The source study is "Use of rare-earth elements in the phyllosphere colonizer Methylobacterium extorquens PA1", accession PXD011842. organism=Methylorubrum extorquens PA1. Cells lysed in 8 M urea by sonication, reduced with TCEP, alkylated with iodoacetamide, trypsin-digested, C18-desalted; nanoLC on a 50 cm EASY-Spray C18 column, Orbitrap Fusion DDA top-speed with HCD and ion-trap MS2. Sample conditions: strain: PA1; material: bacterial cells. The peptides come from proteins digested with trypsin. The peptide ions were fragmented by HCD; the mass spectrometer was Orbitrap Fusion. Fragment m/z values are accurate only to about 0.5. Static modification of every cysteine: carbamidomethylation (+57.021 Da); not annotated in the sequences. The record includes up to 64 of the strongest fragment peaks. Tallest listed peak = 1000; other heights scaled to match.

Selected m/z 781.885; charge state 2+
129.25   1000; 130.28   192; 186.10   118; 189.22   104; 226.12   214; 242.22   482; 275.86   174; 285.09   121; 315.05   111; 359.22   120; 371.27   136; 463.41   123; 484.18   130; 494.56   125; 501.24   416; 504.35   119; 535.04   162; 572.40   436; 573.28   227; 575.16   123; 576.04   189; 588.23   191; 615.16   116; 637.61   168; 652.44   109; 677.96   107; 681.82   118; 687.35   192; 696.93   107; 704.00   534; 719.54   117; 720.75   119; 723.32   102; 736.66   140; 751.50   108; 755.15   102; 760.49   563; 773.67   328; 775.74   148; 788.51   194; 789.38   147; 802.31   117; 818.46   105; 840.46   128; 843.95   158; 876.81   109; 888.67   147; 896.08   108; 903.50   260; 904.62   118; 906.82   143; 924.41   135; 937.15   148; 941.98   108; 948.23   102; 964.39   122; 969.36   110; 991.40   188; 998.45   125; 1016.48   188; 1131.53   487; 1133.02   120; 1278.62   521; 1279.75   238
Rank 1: [+43.0058]-LKFDLDTDAPQEK [80%]; else LK[+43.0058]FDLDTDAPQEK [10%]; else anything else [10%]
Taxon: Methylorubrum extorquens
Peak assignments, taking the likeliest candidate:
129.25  a1
704.00  y12(2+)
1278.62  y11
1131.53  y10
572.40  y5
501.24  y4
903.50  y8
1279.75  y11 isotope
788.51  y7
687.35  y6
991.40  b8
1016.48  y9
484.18  y4-NH3
998.45  y9-H2O
285.09  b2
904.62  y8 isotope